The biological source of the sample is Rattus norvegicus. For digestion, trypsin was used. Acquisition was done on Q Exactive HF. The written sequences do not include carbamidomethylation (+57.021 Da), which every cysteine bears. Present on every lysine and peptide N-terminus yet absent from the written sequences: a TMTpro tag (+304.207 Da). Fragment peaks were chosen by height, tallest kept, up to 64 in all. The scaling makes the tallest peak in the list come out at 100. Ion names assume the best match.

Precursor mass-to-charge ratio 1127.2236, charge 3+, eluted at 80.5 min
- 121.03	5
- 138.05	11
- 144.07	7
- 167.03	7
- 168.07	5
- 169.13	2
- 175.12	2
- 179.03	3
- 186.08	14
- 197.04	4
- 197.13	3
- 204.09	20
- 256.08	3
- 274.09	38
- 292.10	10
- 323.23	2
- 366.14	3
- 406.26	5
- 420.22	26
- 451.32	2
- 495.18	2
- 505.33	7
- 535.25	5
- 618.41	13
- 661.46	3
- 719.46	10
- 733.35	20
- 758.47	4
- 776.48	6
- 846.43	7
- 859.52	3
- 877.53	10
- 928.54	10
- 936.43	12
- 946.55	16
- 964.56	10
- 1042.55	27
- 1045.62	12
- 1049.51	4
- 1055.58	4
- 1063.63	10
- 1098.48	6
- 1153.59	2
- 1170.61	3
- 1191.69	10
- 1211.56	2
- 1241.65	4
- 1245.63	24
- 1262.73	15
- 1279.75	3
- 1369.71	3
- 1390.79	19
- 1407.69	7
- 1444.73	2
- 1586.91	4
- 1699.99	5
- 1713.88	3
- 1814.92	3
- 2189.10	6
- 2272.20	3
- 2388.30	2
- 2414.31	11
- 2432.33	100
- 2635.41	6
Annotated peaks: {"2432.33": "Y0", "274.09": "ox NeuAc-H2O", "1042.55": "y10", "420.22": "y4", "733.35": "y7", "204.09": "ox HexNAc", "1390.79": "b11", "946.55": "b7-H2O", "1262.73": "b10", "186.08": "ox HexNAc-H2O", "618.41": "b3", "1045.62": "b8-H2O", "138.05": "ox HexNAc fragment", "719.46": "b4", "1063.63": "b8", "292.10": "ox NeuAc", "964.56": "b7", "877.53": "b6", "1191.69": "b9", "505.33": "b2", "846.43": "y8", "144.07": "ox HexNAc fragment", "2635.41": "Y1", "776.48": "b5", "535.25": "y5", "1699.99": "b14", "168.07": "ox HexNAc-2H2O", "406.26": "b1", "1241.65": "y12", "758.47": "b5-H2O", "1586.91": "b13", "859.52": "b6-H2O", "1814.92": "y18", "1369.71": "y13", "1713.88": "y17", "197.13": "int(PV)", "366.14": "ox HexHexNAc", "1170.61": "y11", "175.12": "y1", "1153.59": "y11-NH3", "169.13": "int(PV-CO)"}
Possible peptides:
1. TVLTGTSVQAQPVLPTDSASR with O-linked sugar of composition HexNAc1Hex1NeuAc2 (+947.323 Da); the site is not settled (90%)
Precursor neutral mass: 3378.649 Da